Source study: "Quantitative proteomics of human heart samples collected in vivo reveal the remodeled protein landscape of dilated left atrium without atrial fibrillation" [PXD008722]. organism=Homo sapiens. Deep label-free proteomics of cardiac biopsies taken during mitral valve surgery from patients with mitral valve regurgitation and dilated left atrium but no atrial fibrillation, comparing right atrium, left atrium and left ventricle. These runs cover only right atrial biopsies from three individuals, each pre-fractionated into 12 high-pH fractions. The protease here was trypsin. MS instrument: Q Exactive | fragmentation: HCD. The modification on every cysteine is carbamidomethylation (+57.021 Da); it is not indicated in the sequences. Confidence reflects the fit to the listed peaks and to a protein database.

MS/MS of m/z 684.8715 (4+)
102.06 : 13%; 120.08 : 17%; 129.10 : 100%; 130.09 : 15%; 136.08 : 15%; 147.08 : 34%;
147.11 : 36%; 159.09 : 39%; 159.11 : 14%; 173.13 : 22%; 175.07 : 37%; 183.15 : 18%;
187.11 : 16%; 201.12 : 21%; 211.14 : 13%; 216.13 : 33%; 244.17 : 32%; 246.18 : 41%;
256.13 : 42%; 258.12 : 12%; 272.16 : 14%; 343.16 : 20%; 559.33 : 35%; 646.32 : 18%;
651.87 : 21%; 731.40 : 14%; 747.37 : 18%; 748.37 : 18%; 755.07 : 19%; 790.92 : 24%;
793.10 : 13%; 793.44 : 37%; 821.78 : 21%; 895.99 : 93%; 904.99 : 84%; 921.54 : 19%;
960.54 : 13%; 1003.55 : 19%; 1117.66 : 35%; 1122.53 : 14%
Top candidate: SSVSLAWSKPIYDGGAPVKGYVVEVK, probability 99%
Molecular formula: C127H198N30O37
Monoisotopic mass: 2735.4534 Da
Mass error: +1.3 ppm
Backbone bonds with an ion: 12 of 25
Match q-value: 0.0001
Protein: Titin (TTN, Q8WZ42)
Protein positions: 25944-25969
Measured neutral mass: 2735.457 Da
Residues whose order the peaks leave open: S4-A6, S8-K9, P10-I11, Y12-D13, G14-A16, P17-V18, G20-E24
Peak identities: imm(E) at 102.06 | y1-H2O at 129.10 | y1-NH3 at 130.09 | imm(Y) at 136.08 | a2 at 147.08 | y1 at 147.11 | imm(W) at 159.09 | int. SV-CO at 159.11 | int. SL-CO at 173.13 | b2 at 175.07 | int. PI-CO at 183.15 | int. SV at 187.11 | int. SL at 201.12 | int. PI at 211.14 | int. SK at 216.13 | y2 at 246.18 | b3-H2O at 256.13 | int. AW at 258.12 | int. SLA at 272.16 | b4-H2O at 343.16 | y10²⁺ at 559.33 | y13²⁺ at 651.87 | y20³⁺ at 731.40 | y15²⁺ at 790.92 | y7 at 793.44 | y23³⁺ at 821.78 | y17²⁺ at 895.99 | y8 at 921.54 | y19²⁺ at 1003.55 | y10 at 1117.66